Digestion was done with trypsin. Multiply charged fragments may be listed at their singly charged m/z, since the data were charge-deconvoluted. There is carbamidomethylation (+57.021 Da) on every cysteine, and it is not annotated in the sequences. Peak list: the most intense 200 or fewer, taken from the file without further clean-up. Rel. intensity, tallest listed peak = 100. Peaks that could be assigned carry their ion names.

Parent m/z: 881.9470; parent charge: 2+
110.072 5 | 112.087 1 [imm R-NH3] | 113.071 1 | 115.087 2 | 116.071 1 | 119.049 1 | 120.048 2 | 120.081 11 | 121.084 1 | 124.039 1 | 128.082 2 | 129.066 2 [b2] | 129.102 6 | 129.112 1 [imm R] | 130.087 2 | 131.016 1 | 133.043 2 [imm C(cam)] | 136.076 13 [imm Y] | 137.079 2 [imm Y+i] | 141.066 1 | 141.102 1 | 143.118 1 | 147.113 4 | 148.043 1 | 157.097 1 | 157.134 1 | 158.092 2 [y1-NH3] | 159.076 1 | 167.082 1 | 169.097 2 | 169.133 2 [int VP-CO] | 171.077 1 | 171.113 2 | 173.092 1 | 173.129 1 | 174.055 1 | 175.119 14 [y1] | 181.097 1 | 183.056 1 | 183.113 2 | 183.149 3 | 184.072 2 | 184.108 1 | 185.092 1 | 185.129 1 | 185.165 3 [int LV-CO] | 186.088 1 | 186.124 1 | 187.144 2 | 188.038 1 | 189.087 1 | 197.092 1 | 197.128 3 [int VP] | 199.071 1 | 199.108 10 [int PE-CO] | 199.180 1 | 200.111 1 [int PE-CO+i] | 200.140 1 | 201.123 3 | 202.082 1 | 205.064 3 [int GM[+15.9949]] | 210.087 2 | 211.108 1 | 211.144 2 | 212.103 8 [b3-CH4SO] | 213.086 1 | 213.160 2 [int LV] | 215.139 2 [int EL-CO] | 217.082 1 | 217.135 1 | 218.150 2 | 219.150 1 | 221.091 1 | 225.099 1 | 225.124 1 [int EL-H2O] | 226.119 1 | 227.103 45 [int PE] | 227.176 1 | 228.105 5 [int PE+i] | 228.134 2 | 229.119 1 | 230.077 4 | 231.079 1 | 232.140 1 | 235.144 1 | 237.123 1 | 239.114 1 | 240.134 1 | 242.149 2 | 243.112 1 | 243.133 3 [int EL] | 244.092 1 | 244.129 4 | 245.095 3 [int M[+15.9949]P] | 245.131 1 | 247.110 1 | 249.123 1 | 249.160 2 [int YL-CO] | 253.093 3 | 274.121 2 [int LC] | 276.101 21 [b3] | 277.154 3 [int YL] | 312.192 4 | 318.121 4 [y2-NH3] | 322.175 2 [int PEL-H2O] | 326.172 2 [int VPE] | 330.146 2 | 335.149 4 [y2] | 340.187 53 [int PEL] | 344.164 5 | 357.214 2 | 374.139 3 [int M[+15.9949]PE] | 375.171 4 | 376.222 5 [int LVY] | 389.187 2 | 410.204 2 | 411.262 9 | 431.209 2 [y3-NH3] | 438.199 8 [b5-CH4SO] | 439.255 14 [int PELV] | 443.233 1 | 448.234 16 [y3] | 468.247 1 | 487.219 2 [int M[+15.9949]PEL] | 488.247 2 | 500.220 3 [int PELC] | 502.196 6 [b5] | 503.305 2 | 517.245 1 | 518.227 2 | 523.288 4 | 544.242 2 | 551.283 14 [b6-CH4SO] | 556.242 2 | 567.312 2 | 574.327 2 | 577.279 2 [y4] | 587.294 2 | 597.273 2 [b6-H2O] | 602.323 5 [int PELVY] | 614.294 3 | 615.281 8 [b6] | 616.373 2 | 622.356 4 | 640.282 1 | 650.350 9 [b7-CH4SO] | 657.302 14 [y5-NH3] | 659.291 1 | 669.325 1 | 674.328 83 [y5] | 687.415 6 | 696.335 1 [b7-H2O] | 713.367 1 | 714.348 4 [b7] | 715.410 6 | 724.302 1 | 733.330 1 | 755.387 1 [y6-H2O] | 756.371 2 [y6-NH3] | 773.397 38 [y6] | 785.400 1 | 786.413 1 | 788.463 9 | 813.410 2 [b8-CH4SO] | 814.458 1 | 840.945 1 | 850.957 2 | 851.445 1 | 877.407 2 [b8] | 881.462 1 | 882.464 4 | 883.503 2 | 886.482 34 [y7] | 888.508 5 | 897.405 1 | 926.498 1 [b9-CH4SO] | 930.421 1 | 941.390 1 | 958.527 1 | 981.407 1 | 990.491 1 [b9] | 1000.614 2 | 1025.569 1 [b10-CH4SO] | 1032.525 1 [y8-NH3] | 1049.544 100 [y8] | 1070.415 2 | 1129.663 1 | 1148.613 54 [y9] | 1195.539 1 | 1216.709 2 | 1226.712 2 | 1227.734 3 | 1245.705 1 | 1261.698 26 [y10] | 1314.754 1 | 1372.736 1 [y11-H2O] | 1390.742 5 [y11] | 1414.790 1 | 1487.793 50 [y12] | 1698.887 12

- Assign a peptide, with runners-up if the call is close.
  AGM[+15.9949]PELVYLVPELCR
Confidence: very high
Could also be: none found

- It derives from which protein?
  Piwi-like protein Siwi (LOC118265344, A0A9R0CYR6, Spodoptera frugiperda), residues 488 to 502; number of other genes with the same peptide: 3.

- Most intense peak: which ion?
  At m/z 1049.544: y8, corresponding to the last 8 residues (YLVPELCR), charge 1+.

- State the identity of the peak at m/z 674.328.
  For m/z 674.328, the assignment is y5: the last 5 residues (PELCR), charge 1+.